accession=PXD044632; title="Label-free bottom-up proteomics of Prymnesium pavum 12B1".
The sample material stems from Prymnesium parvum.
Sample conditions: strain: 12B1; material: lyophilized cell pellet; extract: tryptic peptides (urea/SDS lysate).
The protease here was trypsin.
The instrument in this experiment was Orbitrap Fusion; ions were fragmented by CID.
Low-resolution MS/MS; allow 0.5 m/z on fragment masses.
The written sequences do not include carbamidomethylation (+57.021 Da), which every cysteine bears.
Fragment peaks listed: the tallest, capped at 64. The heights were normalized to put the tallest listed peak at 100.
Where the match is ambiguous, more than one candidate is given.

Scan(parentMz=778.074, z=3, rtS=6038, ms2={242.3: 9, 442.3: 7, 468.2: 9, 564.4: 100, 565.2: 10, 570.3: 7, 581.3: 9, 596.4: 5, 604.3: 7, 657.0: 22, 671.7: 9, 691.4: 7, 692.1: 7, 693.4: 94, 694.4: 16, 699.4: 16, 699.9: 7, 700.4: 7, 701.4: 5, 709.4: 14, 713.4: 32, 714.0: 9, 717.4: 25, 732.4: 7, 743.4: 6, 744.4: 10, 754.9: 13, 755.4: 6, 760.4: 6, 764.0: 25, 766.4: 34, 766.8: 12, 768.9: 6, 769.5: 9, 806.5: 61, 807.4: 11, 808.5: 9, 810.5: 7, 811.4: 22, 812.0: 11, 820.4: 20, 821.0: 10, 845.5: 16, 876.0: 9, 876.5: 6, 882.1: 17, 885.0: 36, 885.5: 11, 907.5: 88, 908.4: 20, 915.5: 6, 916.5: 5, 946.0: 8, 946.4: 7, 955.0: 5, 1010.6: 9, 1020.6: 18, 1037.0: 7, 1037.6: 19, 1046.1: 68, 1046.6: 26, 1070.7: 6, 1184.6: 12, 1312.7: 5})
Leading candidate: LQAEQFKPLEQLTLEPYER
ID confidence: 0.99
Lower-ranked matches: none found
Modified residues: none | Share of listed intensity explained: 73% | Bond coverage: 12 of 18 | From protein: rRNA 2'-O-methyltransferase fibrillarin (AB1Y20_006430, A0AB34J2Q3) | Protein positions: 337-355 | Organism: Prymnesium parvum | Precursor neutral mass: 2331.200 Da
Peak identities:
  564.4 y4
  693.4 y5
  907.5 y7
  1046.1 y17²⁺
  806.5 y6
  885.0 b15²⁺
  713.4 b12²⁺
  717.4 b6
  764.0 b13²⁺
  811.4 b14-H2O²⁺
  657.0 b11²⁺
  908.4 y7 isotope
  820.4 b14²⁺
  1020.6 y8
  882.1 y14²⁺
  694.4 y5 isotope
  845.5 b7
  699.4 b6-H2O
  754.9 b13-H2O²⁺
  1184.6 b10
  807.4 y6 isotope
  565.2 y4 isotope
  744.4 y12²⁺
  242.3 b2
  1010.6 y16²⁺
  876.0 b15-H2O²⁺
  946.0 y15²⁺
  1037.0 y17-H2O²⁺
  570.3 b5
  442.3 b4
  1070.7 b18-H2O²⁺
  1312.7 b11